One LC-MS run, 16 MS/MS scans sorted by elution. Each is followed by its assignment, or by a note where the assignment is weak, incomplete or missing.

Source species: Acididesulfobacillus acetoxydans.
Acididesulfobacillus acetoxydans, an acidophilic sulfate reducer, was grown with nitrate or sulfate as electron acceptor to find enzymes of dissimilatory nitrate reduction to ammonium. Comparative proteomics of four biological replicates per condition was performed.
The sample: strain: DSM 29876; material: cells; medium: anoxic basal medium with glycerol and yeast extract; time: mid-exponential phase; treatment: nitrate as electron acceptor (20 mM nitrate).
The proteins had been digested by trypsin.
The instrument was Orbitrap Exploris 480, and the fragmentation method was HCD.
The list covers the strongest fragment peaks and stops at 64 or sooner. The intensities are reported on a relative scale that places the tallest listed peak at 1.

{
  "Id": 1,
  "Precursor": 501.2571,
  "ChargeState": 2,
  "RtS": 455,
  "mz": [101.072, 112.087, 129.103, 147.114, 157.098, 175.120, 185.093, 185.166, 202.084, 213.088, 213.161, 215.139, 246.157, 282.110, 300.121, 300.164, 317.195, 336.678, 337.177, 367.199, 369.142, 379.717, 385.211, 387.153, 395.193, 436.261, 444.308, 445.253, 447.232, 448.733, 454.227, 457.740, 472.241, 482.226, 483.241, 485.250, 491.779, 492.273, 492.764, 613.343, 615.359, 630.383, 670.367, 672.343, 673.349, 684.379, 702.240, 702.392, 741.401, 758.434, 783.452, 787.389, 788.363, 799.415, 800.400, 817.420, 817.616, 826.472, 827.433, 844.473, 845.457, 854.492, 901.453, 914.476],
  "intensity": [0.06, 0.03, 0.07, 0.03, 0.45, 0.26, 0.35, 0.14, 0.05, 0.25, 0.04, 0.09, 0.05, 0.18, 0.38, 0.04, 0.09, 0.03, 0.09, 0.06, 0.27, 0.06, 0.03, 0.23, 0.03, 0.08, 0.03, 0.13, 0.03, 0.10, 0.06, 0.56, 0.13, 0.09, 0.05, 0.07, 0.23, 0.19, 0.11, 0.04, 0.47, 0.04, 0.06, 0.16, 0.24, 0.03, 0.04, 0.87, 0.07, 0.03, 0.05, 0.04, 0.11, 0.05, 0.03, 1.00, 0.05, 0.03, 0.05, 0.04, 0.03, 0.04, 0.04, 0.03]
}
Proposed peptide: SPDSIGQAAR
Reliability: confident, 99%
PTMs: none
Elemental formula: C40H68N14O16
Peak annotations: imm Q (101.072), imm R-17 (112.087), a2 (157.098), y1 (175.120), b2 (185.093), internal PD (213.088), y2 (246.157), b3-18 (282.110), b3 (300.121), y3 (317.195), b4-18 (369.142), b4 (387.153), y4 (445.253), y9-18^2+ (448.733), y9^2+ (457.740), b5-18 (482.226), y5-17 (485.250), y6 (615.359), y7-18 (684.379), y7 (702.392), y8-18 (799.415), y8-17 (800.400), y8 (817.420), y9 (914.476)

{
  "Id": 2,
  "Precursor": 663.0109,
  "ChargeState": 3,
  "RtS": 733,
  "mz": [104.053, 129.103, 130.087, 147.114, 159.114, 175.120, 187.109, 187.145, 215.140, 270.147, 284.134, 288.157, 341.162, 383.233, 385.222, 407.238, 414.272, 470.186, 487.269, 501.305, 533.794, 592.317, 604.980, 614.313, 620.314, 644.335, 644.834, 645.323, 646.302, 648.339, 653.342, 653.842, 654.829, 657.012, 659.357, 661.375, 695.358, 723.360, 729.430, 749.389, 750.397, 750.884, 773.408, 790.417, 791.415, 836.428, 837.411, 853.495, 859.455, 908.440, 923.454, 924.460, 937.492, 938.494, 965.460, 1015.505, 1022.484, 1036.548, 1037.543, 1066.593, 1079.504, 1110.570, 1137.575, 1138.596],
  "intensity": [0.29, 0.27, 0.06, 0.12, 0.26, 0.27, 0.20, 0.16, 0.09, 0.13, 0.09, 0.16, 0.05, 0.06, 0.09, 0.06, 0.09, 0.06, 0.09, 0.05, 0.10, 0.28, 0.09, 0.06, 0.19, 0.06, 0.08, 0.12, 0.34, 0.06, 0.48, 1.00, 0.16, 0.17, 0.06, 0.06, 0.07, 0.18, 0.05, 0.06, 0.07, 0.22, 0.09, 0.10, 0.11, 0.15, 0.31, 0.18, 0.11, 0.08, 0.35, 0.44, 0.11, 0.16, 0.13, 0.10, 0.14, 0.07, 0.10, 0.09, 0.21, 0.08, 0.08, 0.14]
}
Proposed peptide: RLDERDYGQPAAKPGWK
Reliability: possible, 60%
Also possible: something unlisted (possible, 40%)
Peak annotations: y1-18 (129.103), y1-17 (130.087), y1 (147.114), b3 (385.222), y4 (487.269), b5-17 (653.342), precursor-18^3+ (657.012), b13^2+ (750.884), b14-18^2+ (790.417)
Another precursor seems to contribute: SVTLSSTM(+15.99)SPAVK, 2+, precursor 662.35. Ions: b2 (187.109), b3 (288.157), y4 (414.272), y5 (501.305), y6 (648.339), y7 (749.389), y9 (923.454), y11 (1137.575)

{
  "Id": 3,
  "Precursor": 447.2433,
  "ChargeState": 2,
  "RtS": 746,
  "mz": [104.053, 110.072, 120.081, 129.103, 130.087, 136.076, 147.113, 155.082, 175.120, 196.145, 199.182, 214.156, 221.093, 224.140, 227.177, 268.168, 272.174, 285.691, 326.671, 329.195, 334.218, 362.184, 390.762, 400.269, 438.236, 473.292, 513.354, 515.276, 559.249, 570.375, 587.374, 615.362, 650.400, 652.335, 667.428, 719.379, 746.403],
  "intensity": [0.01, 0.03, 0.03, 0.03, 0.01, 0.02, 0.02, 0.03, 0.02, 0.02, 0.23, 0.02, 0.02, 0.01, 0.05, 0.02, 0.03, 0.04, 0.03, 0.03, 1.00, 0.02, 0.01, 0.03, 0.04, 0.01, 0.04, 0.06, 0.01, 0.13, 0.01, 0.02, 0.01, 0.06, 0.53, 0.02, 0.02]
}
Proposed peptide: QIHWGPR
Reliability: probable, 90%
PTMs: none
Elemental formula: C41H60N14O9
Peak annotations: imm H (110.072), y1 (175.120), a2 (214.156), b2-18 (224.140), y2 (272.174), y5^2+ (326.671), y3 (329.195), b3-17 (362.184), precursor-18^2+ (438.236), y4 (515.276), y5 (652.335)

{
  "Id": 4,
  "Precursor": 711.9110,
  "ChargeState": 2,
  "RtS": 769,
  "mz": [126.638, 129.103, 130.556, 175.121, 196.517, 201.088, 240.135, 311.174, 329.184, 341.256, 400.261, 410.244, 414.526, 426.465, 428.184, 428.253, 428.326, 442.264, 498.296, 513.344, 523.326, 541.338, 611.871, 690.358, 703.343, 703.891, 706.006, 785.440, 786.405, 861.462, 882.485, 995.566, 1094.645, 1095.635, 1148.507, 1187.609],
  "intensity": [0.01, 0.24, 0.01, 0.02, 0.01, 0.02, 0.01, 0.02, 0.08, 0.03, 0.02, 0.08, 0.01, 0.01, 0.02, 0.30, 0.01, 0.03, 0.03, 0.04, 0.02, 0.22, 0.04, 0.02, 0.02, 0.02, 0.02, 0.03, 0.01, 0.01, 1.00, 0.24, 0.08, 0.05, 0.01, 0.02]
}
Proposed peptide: AEKVIPGGVNSPVR
Reliability: probable, 90%
PTMs: none
Elemental formula: C62H107N19O19
Peak annotations: y1 (175.121), b2 (201.088), b3-18 (311.174), b3 (329.184), internal KVI (341.256), a4 (400.261), b4-18 (410.244), b4 (428.253), a5 (513.344), b5-18 (523.326), b5 (541.338), y12^2+ (611.871), y8 (785.440), y9 (882.485), y10 (995.566), y11 (1094.645)

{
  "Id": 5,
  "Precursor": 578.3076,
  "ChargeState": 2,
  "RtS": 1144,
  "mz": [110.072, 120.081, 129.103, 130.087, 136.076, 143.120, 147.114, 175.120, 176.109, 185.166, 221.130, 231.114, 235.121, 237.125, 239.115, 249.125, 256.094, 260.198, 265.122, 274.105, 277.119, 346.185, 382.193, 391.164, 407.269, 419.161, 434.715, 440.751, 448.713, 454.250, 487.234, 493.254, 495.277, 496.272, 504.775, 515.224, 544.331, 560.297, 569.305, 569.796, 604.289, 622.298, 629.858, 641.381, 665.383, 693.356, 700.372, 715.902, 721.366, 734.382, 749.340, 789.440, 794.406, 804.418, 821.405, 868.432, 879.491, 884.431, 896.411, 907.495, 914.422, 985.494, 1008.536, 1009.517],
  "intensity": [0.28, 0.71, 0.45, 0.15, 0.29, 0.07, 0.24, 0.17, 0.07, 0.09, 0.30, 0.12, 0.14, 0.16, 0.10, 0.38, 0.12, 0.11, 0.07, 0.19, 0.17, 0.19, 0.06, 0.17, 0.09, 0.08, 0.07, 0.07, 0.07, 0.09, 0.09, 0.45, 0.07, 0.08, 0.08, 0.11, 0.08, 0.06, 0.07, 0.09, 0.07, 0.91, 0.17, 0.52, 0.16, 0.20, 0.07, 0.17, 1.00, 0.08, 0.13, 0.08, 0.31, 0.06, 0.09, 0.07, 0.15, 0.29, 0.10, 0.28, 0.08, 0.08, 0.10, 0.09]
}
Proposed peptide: TFTM(+15.99)ANLITK
Reliability: possible, 60%
Also possible: something unlisted (possible, 40%)
Peak annotations: imm F (120.081), y1-18 (129.103), y1-17 (130.087), y1 (147.114), a2 (221.130), b2-18 (231.114), b2 (249.125), y8^2+ (454.250), precursor-18^2+ (569.305), precursor-17^2+ (569.796), y8 (907.495), b9 (1009.517)
Another precursor seems to contribute: GDTYVEFGGGR, 2+, precursor 579.27. Ions: y1 (175.120), b3 (274.105), y4 (346.185), y5 (493.254), y6 (622.298), y7 (721.366), y8 (884.431)

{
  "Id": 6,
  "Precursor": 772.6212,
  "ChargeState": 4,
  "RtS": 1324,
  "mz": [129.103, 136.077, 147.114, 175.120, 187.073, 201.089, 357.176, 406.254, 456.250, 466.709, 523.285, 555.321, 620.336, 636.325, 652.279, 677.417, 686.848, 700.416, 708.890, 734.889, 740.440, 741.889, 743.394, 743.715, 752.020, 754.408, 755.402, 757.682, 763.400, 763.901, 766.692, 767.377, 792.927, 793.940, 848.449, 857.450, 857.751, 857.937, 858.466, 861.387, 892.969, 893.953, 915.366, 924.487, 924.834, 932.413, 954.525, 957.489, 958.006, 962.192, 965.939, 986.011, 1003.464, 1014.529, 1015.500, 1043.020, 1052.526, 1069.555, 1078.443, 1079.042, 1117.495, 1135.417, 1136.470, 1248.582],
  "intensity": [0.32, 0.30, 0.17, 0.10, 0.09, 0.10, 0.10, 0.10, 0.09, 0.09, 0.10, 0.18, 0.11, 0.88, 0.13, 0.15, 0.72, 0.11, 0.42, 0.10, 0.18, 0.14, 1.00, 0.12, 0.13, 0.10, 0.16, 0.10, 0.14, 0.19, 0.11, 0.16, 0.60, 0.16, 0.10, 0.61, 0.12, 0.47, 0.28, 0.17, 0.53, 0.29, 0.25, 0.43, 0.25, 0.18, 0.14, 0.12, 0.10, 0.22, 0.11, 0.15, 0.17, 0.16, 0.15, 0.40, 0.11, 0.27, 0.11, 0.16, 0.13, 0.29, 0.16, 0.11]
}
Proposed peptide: SKESADGGEAAGGGEAEVLTPEEQLSRAEGR
Reliability: probable, 90%
PTMs: none
Elemental formula: C124H203N39O53
Peak annotations: y1 (175.120), internal AD (187.073), internal EA (201.089), b10^2+ (466.709), y9^2+ (523.285), y11^2+ (636.325), b15^2+ (652.279), y12^2+ (686.848), y13-17^2+ (734.889), y13^2+ (743.394), y14^2+ (792.927), y15-18^2+ (848.449), y15^2+ (857.450), y16^2+ (892.969), b10-17 (915.366), b10 (932.413), y17^2+ (957.489), y18^2+ (986.011), y20^2+ (1043.020), b13 (1117.495)

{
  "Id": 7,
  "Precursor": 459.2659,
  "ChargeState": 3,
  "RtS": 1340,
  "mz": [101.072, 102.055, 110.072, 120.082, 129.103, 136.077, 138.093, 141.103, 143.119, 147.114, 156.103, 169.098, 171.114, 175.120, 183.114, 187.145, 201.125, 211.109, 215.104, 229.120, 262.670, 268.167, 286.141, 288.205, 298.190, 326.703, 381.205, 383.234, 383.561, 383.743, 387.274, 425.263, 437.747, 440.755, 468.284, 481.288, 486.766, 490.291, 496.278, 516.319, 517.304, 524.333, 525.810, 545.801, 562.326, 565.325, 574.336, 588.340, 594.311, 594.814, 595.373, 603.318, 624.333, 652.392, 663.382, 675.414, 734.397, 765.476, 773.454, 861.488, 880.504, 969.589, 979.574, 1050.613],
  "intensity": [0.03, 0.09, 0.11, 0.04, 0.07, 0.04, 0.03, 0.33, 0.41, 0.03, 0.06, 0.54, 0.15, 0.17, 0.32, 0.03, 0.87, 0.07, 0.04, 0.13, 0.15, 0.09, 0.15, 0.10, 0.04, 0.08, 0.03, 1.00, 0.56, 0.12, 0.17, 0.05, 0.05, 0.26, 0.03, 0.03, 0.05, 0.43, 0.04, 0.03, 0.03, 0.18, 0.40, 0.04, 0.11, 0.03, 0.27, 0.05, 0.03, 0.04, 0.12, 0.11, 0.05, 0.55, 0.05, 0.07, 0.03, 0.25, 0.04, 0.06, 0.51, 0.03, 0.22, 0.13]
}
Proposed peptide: EVPAVDLGAHVIR
Reliability: confident, 99%
PTMs: none
Elemental formula: C61H102N18O18
Peak annotations: a1 (102.055), imm H (110.072), internal PA-28 (141.103), internal PA (169.098), y1 (175.120), a2 (201.125), b2-18 (211.109), internal VD (215.104), b2 (229.120), y4^2+ (262.670), internal VPA (268.167), y2 (288.205), y5^2+ (298.190), y6^2+ (326.703), y3 (387.274), y8^2+ (440.755), a5 (468.284), y9-18^2+ (481.288), y9^2+ (490.291), b5 (496.278), y4 (524.333), y10^2+ (525.810), y11-18^2+ (565.325), y11^2+ (574.336), y5 (595.373), y6 (652.392), y7 (765.476), y8 (880.504), y9 (979.574), y10 (1050.613)
Another precursor seems to contribute: GIDTQWLHHIR, 3+, precursor 459.25. Ions: b2 (171.114), b3 (286.141), y3 (425.263), y4 (562.326), y5 (675.414), y6 (861.488)

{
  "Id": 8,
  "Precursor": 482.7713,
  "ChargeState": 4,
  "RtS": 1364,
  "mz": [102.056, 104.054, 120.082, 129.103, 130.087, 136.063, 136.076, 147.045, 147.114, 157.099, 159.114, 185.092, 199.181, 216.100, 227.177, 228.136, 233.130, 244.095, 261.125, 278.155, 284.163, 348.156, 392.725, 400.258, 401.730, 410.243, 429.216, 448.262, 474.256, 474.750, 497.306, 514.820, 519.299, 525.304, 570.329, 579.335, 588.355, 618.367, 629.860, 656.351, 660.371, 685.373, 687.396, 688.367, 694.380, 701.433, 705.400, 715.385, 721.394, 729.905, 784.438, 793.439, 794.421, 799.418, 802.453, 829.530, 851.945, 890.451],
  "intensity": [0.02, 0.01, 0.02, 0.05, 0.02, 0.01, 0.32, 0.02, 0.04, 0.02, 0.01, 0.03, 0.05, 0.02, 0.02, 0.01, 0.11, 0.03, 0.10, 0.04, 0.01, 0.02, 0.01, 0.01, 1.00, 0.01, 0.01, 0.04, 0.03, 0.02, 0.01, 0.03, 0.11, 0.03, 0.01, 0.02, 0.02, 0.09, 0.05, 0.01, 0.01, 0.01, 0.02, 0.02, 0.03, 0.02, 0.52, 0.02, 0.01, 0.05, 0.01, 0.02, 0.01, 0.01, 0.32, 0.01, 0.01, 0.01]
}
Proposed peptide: IINEAETEAQKIVERGK
Reliability: probable, 90%
PTMs: none
Elemental formula: C82H142N24O29
Peak annotations: imm E (102.056), y1-18 (129.103), y1-17 (130.087), y1 (147.114), a2 (199.181), b2 (227.177), y9^2+ (514.820), y5-18 (570.329), y10^2+ (579.335), y5 (588.355), y11^2+ (629.860), y12-18^2+ (685.373), y12^2+ (694.380), y6 (701.433), y13-17^2+ (721.394), y13^2+ (729.905), y14^2+ (794.421), y7 (829.530)
Another precursor seems to contribute: YPSVAGIMK, 2+, precursor 483.26. Ions: b2 (261.125), y2 (278.155), b3 (348.156), y4 (448.262), y5 (519.299), y6 (618.367), b7 (688.367), y7 (705.400), y8 (802.453)

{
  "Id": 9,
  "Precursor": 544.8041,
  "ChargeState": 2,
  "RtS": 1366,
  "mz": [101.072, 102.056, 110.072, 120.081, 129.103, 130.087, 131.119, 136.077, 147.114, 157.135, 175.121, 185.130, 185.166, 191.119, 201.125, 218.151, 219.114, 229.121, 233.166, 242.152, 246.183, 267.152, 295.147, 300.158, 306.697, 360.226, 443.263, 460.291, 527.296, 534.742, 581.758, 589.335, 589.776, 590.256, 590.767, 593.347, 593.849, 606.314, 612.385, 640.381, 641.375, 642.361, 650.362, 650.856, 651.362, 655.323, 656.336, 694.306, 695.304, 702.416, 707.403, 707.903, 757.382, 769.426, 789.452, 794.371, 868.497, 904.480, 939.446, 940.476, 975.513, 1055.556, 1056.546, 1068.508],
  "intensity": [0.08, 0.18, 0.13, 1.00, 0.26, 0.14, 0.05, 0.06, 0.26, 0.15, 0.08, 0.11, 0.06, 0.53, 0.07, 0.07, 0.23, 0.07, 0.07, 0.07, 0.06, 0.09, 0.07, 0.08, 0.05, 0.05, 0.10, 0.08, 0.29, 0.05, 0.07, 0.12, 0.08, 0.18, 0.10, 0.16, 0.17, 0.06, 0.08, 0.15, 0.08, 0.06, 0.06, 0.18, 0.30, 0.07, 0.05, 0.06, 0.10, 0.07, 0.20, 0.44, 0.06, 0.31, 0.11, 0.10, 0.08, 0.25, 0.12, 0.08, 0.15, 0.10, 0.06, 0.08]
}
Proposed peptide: LADSLETALR
Reliability: probable, 90%
PTMs: none
Elemental formula: C46H81N13O17
Peak annotations: imm E (102.056), a2 (157.135), y1 (175.121), b2 (185.130), b3 (300.158), y4-17 (443.263), y4 (460.291), y5 (589.335), y6 (702.416), y7 (789.452), y8 (904.480), y9 (975.513)
Another precursor seems to contribute: LREQLEVLQEGFEHNHAK, 4+, precursor 545.04. Ions: y1 (147.114), y2 (218.151), b4 (527.296), y5 (606.314), b5 (640.381), b6 (769.426), b7 (868.497), y8 (939.446)

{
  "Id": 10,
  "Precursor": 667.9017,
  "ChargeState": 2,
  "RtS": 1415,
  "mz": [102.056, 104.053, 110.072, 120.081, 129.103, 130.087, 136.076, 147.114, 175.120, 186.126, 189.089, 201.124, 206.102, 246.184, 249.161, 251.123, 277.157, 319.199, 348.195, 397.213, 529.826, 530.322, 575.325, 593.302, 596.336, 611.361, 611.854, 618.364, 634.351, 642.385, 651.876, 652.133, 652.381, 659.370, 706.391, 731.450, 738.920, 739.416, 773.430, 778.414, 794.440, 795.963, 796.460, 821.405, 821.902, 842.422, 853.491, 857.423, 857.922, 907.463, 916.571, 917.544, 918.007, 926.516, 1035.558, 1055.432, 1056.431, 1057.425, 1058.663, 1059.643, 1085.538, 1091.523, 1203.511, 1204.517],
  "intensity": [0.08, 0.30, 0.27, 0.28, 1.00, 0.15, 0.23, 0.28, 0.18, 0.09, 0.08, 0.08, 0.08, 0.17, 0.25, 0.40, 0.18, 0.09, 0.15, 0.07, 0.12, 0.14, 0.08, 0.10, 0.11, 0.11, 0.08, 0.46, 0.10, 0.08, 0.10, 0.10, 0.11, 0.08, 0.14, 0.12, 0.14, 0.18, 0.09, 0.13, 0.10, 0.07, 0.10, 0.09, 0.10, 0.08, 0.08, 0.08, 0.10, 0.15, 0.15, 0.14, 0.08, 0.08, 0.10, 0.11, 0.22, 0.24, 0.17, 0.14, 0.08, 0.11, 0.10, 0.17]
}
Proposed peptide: LYAAGKIPGGFIK
Reliability: confident, 99%
PTMs: none
Elemental formula: C65H103N15O15
Peak annotations: imm F (120.081), y1-18 (129.103), y1-17 (130.087), imm Y (136.076), y1 (147.114), a2 (249.161), b2 (277.157), b3 (348.195), y11^2+ (529.826), y12^2+ (611.361), y6 (618.364), y7 (731.450), b9-18 (853.491), y9 (916.571)

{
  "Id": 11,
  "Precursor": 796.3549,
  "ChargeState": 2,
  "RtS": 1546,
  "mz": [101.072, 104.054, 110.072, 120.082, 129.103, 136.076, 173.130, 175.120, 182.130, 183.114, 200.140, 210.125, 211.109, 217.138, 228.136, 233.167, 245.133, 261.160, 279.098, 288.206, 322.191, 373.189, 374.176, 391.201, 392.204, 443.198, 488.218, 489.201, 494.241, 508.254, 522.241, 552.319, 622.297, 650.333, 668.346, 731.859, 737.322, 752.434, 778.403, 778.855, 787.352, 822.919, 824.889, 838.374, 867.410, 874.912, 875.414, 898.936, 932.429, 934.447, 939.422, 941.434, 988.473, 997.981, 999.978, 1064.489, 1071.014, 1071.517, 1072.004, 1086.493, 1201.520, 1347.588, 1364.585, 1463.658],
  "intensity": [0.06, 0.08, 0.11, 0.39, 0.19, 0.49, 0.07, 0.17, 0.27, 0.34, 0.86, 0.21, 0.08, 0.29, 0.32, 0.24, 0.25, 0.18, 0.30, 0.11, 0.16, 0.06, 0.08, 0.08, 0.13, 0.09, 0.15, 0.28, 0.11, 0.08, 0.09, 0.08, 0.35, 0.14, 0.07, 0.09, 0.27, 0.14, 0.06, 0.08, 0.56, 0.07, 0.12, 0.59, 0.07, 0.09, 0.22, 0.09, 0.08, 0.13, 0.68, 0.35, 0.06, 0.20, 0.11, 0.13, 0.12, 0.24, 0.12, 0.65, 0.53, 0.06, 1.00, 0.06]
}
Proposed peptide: QVYDFTTDNGEFR
Reliability: probable, 90%
PTMs: none
Elemental formula: C70H98N18O25
Peak annotations: a1 (101.072), imm F (120.082), imm Y (136.076), y1 (175.120), a2 (200.140), b2-18 (210.125), b2-17 (211.109), b2 (228.136), internal YD (279.098), y2 (322.191), b3-18 (373.189), b3-17 (374.176), b3 (391.201), b4-18 (488.218), b4-17 (489.201), y4 (508.254), y5 (622.297), y6 (737.322), precursor-18^2+ (787.352), y7 (838.374), y8 (939.422), y9 (1086.493), y10 (1201.520), y11 (1364.585), y12 (1463.658)

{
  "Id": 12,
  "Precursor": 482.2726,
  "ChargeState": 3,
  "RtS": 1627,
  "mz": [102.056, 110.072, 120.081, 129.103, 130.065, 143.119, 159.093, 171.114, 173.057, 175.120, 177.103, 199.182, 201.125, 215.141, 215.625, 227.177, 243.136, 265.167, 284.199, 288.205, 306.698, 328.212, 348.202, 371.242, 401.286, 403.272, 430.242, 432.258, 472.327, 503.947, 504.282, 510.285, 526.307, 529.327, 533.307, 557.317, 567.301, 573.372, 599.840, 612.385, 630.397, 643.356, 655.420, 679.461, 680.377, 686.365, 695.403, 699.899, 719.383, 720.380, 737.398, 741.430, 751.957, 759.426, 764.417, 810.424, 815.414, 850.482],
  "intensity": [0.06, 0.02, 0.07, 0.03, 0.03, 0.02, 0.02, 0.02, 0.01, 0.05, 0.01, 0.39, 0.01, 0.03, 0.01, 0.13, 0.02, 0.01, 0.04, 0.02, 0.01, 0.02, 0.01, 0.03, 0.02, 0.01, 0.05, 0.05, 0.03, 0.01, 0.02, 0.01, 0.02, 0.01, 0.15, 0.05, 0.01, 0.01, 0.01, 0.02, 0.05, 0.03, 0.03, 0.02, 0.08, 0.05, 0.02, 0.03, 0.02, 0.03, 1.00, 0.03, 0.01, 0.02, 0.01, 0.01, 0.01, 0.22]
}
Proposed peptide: RLTWEEGTALLR
Reliability: probable, 90%
PTMs: none
Elemental formula: C64H105N19O19
Peak annotations: imm E (102.056), imm W (159.093), y1 (175.120), y2 (288.205), y6-18^2+ (306.698), b3 (371.242), y3 (401.286), y4 (472.327), a4 (529.327), b4 (557.317), y5 (573.372), y6-18 (612.385), y6 (630.397), b5 (686.365), y7-18 (741.430), b6 (815.414)
Another precursor seems to contribute: ILGFTGSLR, 2+, precursor 482.29. Ions: b2 (227.177), b3 (284.199), y4 (432.258), y5 (533.307), y6 (680.377), y7 (737.398), y8 (850.482)

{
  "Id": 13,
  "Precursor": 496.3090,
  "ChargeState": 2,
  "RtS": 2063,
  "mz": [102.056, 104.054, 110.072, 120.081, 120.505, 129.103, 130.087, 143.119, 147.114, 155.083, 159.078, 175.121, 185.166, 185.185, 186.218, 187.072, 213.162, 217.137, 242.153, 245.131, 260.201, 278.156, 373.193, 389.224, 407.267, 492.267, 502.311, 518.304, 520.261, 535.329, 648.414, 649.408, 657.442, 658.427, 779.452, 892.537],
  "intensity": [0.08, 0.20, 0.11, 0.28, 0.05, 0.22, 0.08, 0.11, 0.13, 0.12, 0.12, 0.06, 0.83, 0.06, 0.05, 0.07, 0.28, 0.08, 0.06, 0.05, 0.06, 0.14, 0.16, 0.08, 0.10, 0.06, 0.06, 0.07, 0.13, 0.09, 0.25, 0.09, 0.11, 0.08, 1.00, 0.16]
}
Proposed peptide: VIMLQFLK
Reliability: confident, 99%
PTMs: none
Elemental formula: C48H82N10O10S
Peak annotations: imm M (104.054), imm F (120.081), y1-18 (129.103), y1-17 (130.087), y1 (147.114), a2 (185.166), b2 (213.162), internal LQ (242.153), y2 (260.201), internal MLQ (373.193), internal LQF (389.224), y3 (407.267), y4-17 (518.304), internal MLQF (520.261), y4 (535.329), y5 (648.414), y6 (779.452), y7 (892.537)

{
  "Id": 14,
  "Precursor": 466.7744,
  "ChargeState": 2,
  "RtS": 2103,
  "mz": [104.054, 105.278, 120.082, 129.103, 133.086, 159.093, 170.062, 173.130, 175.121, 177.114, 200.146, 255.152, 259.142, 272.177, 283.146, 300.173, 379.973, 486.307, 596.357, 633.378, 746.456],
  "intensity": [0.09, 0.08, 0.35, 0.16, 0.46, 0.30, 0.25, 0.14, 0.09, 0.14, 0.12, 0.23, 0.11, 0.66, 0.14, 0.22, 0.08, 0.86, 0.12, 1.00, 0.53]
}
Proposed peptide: WLFPLTR
Reliability: confident, 99%
PTMs: none
Elemental formula: C47H69N11O9
Peak annotations: imm F (120.082), imm W (159.093), y1 (175.121), y2-17 (259.142), a2 (272.177), b2 (300.173), y4 (486.307), y5 (633.378), y6 (746.456)

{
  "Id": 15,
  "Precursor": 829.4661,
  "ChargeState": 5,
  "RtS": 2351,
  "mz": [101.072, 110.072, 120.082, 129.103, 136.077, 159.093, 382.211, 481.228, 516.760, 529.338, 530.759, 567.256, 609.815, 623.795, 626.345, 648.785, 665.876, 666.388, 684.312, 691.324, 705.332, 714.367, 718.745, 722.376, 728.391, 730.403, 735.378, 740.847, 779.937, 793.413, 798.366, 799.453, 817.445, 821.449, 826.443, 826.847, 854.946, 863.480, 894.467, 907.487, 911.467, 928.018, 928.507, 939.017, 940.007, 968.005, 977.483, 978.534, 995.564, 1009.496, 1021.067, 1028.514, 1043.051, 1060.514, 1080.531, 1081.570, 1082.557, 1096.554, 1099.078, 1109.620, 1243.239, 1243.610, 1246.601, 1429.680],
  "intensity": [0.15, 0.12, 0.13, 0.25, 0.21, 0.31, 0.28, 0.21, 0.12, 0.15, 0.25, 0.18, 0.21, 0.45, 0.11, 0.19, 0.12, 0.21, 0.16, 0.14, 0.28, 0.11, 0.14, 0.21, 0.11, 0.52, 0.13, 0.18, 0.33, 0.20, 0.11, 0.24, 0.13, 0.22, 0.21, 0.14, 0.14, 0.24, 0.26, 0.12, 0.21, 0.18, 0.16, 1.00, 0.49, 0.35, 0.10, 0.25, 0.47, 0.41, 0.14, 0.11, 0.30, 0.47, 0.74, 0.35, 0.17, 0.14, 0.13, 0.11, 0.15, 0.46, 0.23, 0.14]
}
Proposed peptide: VVRDPLHLESALEVTPGLNILPLETEILPEKHTVQSR
Reliability: probable, 90%
PTMs: none
Elemental formula: C185H308N50O57
Peak annotations: imm Q (101.072), imm H (110.072), internal PGLN (382.211), y16^3+ (626.345), b12^2+ (665.876), b20^3+ (718.745), b13^2+ (730.403), b14^2+ (779.937), b7-18 (799.453), b15-18^2+ (821.449), b17^2+ (907.487), y16^2+ (939.017), y17^2+ (995.564), b19^2+ (1021.067), y9 (1081.570), y30^3+ (1109.620)
Another precursor seems to contribute: IPENPHDSAVWYADTAAEFEVK, 3+, precursor 830.40. Ions: y6 (722.376), y7 (793.413), y8 (894.467), y9 (1009.496), b10 (1060.514), y10 (1080.531), y12 (1429.680)

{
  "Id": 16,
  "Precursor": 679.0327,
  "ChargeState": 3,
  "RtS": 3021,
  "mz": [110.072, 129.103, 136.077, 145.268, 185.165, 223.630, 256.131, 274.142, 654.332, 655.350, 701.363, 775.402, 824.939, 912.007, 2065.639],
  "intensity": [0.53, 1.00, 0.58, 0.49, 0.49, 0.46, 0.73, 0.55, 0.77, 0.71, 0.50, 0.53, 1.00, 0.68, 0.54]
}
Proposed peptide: SSVIVELTGDGEKIDAFVR
Reliability: possible, 60%
Also possible: something unlisted (possible, 40%)
Peak annotations: b3-18 (256.131), b3 (274.142), y12^2+ (654.332), y14^2+ (775.402), y15^2+ (824.939)